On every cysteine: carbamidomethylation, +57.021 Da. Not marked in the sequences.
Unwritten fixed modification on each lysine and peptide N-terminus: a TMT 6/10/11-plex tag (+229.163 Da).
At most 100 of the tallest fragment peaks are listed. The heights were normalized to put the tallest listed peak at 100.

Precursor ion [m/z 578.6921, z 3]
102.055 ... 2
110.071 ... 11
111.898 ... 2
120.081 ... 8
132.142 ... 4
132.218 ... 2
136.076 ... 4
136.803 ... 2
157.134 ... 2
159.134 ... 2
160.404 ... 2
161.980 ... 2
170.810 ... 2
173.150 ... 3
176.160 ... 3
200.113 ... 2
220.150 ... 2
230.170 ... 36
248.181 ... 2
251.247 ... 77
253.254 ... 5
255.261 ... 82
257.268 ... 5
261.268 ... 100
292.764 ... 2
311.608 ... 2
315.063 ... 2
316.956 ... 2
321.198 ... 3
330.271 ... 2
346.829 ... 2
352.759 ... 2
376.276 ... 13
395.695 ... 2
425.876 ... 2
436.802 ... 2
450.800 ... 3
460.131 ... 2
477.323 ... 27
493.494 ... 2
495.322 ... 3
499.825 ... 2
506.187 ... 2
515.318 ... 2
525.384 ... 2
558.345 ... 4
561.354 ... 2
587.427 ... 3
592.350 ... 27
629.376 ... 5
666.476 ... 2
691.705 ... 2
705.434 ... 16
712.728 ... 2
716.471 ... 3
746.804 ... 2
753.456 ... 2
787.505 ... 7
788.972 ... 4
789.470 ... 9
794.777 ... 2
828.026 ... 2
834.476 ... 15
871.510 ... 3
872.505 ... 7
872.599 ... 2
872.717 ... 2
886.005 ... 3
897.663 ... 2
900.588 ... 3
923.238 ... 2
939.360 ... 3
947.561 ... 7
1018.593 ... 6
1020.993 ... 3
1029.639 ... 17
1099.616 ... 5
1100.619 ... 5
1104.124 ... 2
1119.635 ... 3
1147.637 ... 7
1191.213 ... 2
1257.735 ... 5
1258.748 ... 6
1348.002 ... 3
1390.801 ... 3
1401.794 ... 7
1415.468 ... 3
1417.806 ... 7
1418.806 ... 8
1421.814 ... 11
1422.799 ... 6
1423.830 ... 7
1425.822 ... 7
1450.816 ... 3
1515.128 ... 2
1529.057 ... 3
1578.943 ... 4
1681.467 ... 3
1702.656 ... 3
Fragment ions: 376.28 is y1 +K | 477.32 is y2 +T | 592.35 is y3 +D | 705.43 is y4 +I | 834.48 is y5 +E | 947.56 is y6 +L | 1018.59 is y7 +A | 1147.64 is y8 +E | 587.43 is b1 +K | 716.47 is b2 +E | 787.51 is b3 +A | 900.59 is b4 +L | 450.80 is b4++ | 1029.64 is b5 +E | 515.32 is b5++ | 1257.74 is b7 +ID | 629.38 is b7++ | 872.60 is a4 | 102.06 is E immonium | 230.17 is whole tag | 1258.75 is b7 iso1
Suggested sequence: KEALEIDTK (very high)
PTMs: only the fixed ones | Formula: C69[13C]12H139N14[15N]3O23 | Backbone bonds with an ion: 8 of 8 | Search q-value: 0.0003 | Protein: Tektin (MGAL_10B089700, A0A8B6FPY5) | Location: 221-229 | Species: Mytilus galloprovincialis | Neutral mass: 1733.054 Da

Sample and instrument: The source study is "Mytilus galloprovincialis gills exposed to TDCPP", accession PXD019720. Sample: Mytilus galloprovincialis. Digestion of the proteins employed trypsin. The instrument was LTQ Orbitrap Elite.